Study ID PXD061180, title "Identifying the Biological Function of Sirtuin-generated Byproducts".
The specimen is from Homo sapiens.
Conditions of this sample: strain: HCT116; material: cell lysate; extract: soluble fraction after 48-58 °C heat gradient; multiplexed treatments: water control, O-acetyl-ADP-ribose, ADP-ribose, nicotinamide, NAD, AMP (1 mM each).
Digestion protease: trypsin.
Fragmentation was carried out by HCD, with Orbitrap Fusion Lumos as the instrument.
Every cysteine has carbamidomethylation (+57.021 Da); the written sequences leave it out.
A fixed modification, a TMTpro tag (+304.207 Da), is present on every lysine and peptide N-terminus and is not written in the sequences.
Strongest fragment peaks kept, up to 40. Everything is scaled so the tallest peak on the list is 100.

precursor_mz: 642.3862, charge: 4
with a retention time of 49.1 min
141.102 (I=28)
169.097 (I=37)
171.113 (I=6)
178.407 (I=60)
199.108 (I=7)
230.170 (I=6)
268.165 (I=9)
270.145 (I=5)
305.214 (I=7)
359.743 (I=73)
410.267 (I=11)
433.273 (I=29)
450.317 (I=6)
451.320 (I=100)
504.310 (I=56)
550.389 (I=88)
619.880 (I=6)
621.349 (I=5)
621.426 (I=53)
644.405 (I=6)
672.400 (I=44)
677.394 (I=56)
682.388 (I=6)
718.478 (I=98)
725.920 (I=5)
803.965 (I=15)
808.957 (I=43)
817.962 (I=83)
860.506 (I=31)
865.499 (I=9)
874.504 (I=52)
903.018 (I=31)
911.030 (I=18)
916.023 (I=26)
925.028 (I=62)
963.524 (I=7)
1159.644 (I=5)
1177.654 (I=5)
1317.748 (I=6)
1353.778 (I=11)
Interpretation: QAPAPTVIRDPPSITPAVK (confidence 0.99)
PTMs: only the fixed ones
Molecular formula: C104[13C]14H198N26[15N]4O32
Calculated monoisotopic mass: 2565.5140 Da
Backbone bonds with an ion: 12 of 18
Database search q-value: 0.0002
Protein match: Chromatin assembly factor 1 subunit B (CHAF1B, Q13112)
Organism: Homo sapiens
Fragment matches:
- internal-AP-CO, 141.102
- internal-AP, 169.097
- internal-AV, 171.113
- internal-PT, 199.108
- internal-PAV, 268.165
- internal-APT, 270.145
- whole tag, 305.214
- y4 2+, 359.743
- y5 2+, 410.267
- b1, 433.273
- y1, 451.320
- b2, 504.310
- y2, 550.389
- b9 2+, 619.880
- y3, 621.426
- a4, 644.405
- b4, 672.400
- b10 2+, 677.394
- internal-PTVIRD, 682.388
- y4, 718.478
- b11 2+, 725.920
- b13-H2O 2+, 808.957
- b13 2+, 817.962
- b14-H2O 2+, 865.499
- b14 2+, 874.504
- b15-H2O 2+, 916.023
- b15 2+, 925.028
- b10, 1353.778